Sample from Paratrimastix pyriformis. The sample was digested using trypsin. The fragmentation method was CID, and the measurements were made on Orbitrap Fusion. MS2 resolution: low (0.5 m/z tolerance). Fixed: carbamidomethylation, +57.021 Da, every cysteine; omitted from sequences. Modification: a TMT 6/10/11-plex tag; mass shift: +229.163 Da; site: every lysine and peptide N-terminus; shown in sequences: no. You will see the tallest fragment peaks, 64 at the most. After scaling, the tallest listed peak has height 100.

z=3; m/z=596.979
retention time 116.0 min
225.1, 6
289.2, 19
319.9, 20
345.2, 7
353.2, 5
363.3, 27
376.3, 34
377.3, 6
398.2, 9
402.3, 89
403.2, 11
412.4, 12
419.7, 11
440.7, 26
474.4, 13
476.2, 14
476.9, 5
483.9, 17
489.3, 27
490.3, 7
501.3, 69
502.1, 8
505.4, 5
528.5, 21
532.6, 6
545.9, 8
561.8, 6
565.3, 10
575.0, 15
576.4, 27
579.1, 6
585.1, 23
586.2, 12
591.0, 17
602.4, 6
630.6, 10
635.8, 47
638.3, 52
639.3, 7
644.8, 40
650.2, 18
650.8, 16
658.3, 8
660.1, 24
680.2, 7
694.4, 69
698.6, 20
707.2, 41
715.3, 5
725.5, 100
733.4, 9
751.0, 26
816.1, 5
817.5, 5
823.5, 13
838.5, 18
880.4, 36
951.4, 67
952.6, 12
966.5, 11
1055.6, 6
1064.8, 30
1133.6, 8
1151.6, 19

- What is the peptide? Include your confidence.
  DEWYGAISHVIGGR (almost certain)

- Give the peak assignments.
  289.2 = y3, 319.9 = y6^2, 345.2 = b1, 363.3 = y7^2, 402.3 = y4, 403.2 = y4 isotope, 412.4 = b4^2, 419.7 = y8^2, 474.4 = b2, 483.9 = y10^2, 501.3 = y5, 502.1 = y5 isotope, 532.6 = b7^2, 565.3 = y11^2, 576.4 = b8^2, 591.0 = p-H2O^3, 635.8 = b9-H2O^2, 638.3 = y6, 639.3 = y6 isotope, 644.8 = b9^2, 658.3 = y12^2, 694.4 = b10^2, 725.5 = y7, 751.0 = b11^2, 823.5 = b4, 838.5 = y8, 880.4 = b5, 951.4 = b6, 952.6 = b6 isotope, 966.5 = y10, 1133.6 = b8-H2O, 1151.6 = b8

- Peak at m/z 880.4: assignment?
  m/z 880.4 is identified as b5, representing the first 5 residues (DEWYG), charge 1+.

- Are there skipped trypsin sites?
  None.

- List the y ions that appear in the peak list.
  y3, y4, y5, y6, y7, y8, y10, y11 and y12.